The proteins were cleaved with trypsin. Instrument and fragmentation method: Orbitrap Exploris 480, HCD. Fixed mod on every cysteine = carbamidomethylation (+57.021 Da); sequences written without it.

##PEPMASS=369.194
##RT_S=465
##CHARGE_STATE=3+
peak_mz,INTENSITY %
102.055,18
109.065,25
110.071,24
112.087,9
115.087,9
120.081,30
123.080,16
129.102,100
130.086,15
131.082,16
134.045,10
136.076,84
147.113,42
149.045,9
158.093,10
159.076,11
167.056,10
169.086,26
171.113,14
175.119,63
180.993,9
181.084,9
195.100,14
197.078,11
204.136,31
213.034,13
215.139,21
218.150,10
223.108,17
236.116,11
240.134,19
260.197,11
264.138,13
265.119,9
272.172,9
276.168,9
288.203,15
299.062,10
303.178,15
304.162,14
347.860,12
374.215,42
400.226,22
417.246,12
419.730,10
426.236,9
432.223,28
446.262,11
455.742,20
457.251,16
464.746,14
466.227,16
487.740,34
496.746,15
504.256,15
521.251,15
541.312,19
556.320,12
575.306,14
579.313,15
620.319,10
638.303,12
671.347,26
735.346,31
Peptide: LEKDVM(+15.99)AQR
Assignment confidence: firm, 99%
Also possible: none
Modified residues: oxidation on M6
Elemental formula: C45H80N14O16S
Share of listed intensity explained: 35%
Bond coverage: 8 of 8
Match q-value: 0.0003
Assignments: 102.055 [immonium E]; 112.087 [immonium R-17]; 158.093 [y1-17]; 175.119 [y1]; 215.139 [a2]; 303.178 [y2]; 347.860 [precursor-64^3]; 374.215 [y3]; 400.226 [y7-64^2]; 432.223 [y7^2]; 457.251 [y4-64]; 464.746 [y8-64^2]; 466.227 [b8^2]; 487.740 [y8-18^2]; 496.746 [y8^2]; 521.251 [y4]; 556.320 [y5-64]; 620.319 [y5]; 671.347 [y6-64]; 735.346 [y6]